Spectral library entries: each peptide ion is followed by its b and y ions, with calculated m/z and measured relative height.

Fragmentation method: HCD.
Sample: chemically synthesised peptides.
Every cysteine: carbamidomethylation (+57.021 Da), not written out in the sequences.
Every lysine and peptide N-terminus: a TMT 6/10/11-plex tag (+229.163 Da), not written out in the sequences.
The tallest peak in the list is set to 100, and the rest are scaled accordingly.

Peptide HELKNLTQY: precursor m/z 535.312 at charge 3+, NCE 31
182.08; 19 = y1
248.64; 5 = b2²⁺
305.18; 4 = b3²⁺
310.14; 8 = y2
367.23; 11 = b1
411.19; 3 = y3
483.81; 36 = b4²⁺
496.27; 15 = b2
540.83; 100 = b5²⁺
597.37; 85 = b6²⁺
609.36; 3 = b3
647.90; 80 = b7²⁺
711.93; 35 = b8²⁺
995.57; 1 = y6

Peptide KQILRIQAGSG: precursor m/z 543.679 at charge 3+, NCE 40
163.07; 88 = y2
220.09; 18 = y3
294.22; 48 = b1²⁺
358.25; 61 = b2²⁺
414.79; 100 = b3²⁺
471.33; 61 = b4²⁺
549.38; 24 = b5²⁺
605.92; 67 = b6²⁺
669.95; 36 = b7²⁺
688.37; 21 = y7
705.47; 18 = b8²⁺
733.98; 27 = b9²⁺
801.46; 39 = y8
914.54; 24 = y9
1042.60; 39 = y10

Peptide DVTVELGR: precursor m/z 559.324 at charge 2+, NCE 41
175.12; 54 = y1
232.14; 11 = y2
345.20; 31 = b1
345.22; 34 = y3
444.27; 26 = b2
474.27; 8 = y4
545.31; 61 = b3
573.34; 8 = y5
644.38; 43 = b4
674.38; 15 = y6
773.45; 100 = y7
886.51; 6 = b6

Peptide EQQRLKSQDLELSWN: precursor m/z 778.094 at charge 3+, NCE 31
133.06; 38 = y1
319.14; 50 = y2
359.21; 12 = b1
786.45; 100 = b9²⁺
907.51; 75 = b11²⁺
964.05; 38 = b12²⁺
1007.57; 63 = b13²⁺

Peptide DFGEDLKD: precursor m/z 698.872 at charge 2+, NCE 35
345.20; 66 = b1
491.30; 23 = y2
492.27; 18 = b2
549.29; 10 = b3
604.39; 80 = y3
632.35; 46 = b7²⁺
678.33; 19 = b4
719.41; 16 = y4
793.36; 100 = b5
848.46; 8 = y5
905.48; 19 = y6
906.44; 23 = b6
1052.55; 29 = y7

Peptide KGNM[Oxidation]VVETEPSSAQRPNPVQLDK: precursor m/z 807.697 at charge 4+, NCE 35
294.22; 5 = b1²⁺
376.28; 43 = y1
379.75; 12 = b3²⁺
453.27; 20 = b4²⁺
464.79; 2 = y6²⁺
491.30; 8 = y2
502.80; 27 = b5²⁺
552.34; 22 = b6²⁺
570.33; 2 = y8²⁺
587.43; 2 = b1
589.33; 8 = y14³⁺
604.39; 10 = y3
616.86; 20 = b7²⁺
667.38; 10 = b8²⁺
731.90; 25 = b9²⁺
747.93; 5 = y11²⁺
780.43; 5 = b10²⁺
831.51; 2 = y5
834.97; 10 = y13²⁺
875.47; 5 = b20³⁺
883.49; 100 = y14²⁺
928.57; 10 = y6
948.01; 12 = y15²⁺
951.50; 2 = b22³⁺
998.54; 27 = y16²⁺
1063.06; 22 = y17²⁺
1112.59; 20 = y18²⁺
1139.66; 15 = y8
1162.13; 5 = y19²⁺

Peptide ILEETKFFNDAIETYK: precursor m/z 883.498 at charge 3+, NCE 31
343.25; 21 = b1
376.28; 14 = y1
456.34; 9 = b2
539.34; 12 = y2
585.38; 9 = b3
586.87; 14 = b6²⁺
640.39; 21 = y3
660.40; 18 = b7²⁺
714.42; 8 = b4
733.94; 18 = b8²⁺
769.43; 31 = y4
790.96; 14 = b9²⁺
815.47; 3 = b5
848.47; 100 = b10²⁺
917.51; 5 = y11²⁺
940.53; 35 = b12²⁺
953.55; 47 = y6
968.04; 12 = y12²⁺
1005.05; 25 = b13²⁺
1032.56; 10 = y13²⁺
1055.58; 11 = b14²⁺
1068.58; 8 = y7
1097.08; 13 = y14²⁺
1137.11; 4 = b15²⁺
1153.62; 34 = y15²⁺
1172.73; 2 = b6
1182.62; 12 = y8
1319.80; 1 = b7
1329.69; 7 = y9
1466.87; 1 = b8
1476.76; 5 = y10
1695.94; 1 = b10

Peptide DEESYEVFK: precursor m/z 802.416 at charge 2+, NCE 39
345.20; 100 = b1
376.28; 95 = y1
474.24; 58 = b2
523.34; 81 = y2
603.28; 59 = b3
622.41; 37 = y3
690.31; 51 = b4
751.46; 19 = y4
853.38; 35 = b5
914.52; 9 = y5
982.42; 94 = b6
1001.55; 13 = y6
1081.49; 30 = b7
1130.59; 6 = y7
1228.56; 8 = b8
1259.64; 7 = y8

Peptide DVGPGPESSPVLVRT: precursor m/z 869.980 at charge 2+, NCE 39
276.17; 5 = y2
345.20; 100 = b1
375.24; 3 = y3
444.27; 23 = b2
488.32; 3 = y4
501.29; 27 = b3
598.34; 4 = b4
655.36; 21 = b5
684.44; 7 = y6
771.47; 4 = y7
810.45; 2 = b14²⁺
858.50; 8 = y8
881.46; 5 = b7
968.49; 2 = b8
987.55; 1 = y9
1055.52; 5 = b9
1084.60; 4 = y10
1141.62; 4 = y11
1238.67; 5 = y12
1251.64; 2 = b11
1295.70; 7 = y13
1394.76; 7 = y14

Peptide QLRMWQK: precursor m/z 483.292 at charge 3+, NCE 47
314.21; 21 = b3²⁺
358.23; 100 = b1
376.28; 67 = y1
379.73; 2 = b4²⁺
471.31; 39 = b2
472.77; 2 = b5²⁺
504.33; 42 = y2
536.80; 2 = b6²⁺
627.41; 3 = b3
690.41; 13 = y3
821.45; 7 = y4

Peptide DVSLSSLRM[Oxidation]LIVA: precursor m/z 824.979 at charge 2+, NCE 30
189.12; 5 = y2
345.20; 31 = b1
444.27; 15 = b2
531.30; 11 = b3
544.32; 16 = b8²⁺
617.84; 7 = b9²⁺
644.38; 13 = b4
674.38; 20 = b10²⁺
730.92; 100 = b11²⁺
731.41; 50 = b5
780.46; 97 = b12²⁺
818.45; 8 = b6
931.53; 6 = b7
1005.58; 6 = y9
1118.66; 2 = y10
1205.69; 6 = y11
1304.76; 7 = y12

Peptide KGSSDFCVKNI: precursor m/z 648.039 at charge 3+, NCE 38
246.14; 2 = y2
294.22; 6 = b1²⁺
322.73; 2 = b2²⁺
366.24; 8 = b3²⁺
409.76; 6 = b4²⁺
467.27; 100 = b5²⁺
540.81; 10 = b6²⁺
587.43; 4 = b1
603.40; 22 = y3
620.82; 29 = b7²⁺
670.36; 8 = b8²⁺
702.47; 8 = y4
862.50; 6 = y5
933.54; 8 = b5
1009.57; 10 = y6
1080.61; 2 = b6
1240.64; 2 = b7